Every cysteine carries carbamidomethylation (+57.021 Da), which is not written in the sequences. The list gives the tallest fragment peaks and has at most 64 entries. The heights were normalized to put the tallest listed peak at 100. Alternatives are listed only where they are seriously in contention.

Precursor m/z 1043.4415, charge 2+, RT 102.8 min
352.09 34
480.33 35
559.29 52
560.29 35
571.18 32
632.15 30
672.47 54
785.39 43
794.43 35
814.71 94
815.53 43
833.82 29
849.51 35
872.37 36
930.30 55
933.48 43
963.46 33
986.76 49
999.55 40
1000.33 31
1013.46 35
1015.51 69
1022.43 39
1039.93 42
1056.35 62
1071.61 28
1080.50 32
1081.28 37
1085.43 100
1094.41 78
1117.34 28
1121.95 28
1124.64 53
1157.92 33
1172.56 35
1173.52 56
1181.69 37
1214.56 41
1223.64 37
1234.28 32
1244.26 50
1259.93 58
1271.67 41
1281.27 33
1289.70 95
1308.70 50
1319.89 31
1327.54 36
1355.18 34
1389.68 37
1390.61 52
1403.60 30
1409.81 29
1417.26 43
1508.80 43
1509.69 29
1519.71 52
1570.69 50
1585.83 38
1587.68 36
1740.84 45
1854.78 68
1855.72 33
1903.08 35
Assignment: [Formyl]-CYFPYLENGYNQNYGR, 35%
Neutral mass: 2084.868 Da
Fragment annotation: b2 = 352.09, y13 2+ = 794.43, b6 = 872.37, y9 = 1085.43, b9 = 1172.56, y10 = 1214.56, y11 = 1327.54, y13 = 1587.68, b14 = 1854.78, b14 iso1 = 1855.72

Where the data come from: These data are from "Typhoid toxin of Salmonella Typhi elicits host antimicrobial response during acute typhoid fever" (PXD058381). Organism: Homo sapiens. Enzyme used for proteolysis: trypsin. Tandem mass spectra were obtained on LTQ Orbitrap Elite by means of CID fragmentation. Fragments were measured at unit resolution, so match them within 0.5 m/z.